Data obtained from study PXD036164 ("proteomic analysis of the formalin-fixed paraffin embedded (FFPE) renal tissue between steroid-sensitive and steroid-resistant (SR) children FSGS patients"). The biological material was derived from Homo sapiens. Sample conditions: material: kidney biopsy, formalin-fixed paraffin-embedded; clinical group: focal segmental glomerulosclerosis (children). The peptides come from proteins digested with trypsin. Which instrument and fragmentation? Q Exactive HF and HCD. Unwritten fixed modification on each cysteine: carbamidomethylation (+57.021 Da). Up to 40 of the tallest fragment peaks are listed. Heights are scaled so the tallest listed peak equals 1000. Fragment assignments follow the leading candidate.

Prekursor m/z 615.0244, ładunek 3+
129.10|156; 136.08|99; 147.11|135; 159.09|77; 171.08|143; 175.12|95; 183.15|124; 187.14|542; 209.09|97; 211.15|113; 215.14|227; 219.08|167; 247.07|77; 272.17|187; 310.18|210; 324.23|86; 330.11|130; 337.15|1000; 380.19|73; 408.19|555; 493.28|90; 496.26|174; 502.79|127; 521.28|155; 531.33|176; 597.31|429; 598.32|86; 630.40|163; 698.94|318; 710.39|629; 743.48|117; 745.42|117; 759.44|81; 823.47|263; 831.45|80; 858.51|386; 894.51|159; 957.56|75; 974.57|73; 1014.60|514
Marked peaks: 129.10 -> y(1)-H2O | 147.11 -> y(1) | 219.08 -> a(2) | 247.07 -> b(2) | 330.11 -> b(3)-H2O | 698.94 -> y(13)++ | 745.42 -> y(7) | 974.57 -> y(9)
Proposed sequence: DMTVPILVSK(+14.02)PPVFTGK
Confidence: 0.35
Observed mass: 1842.051 Da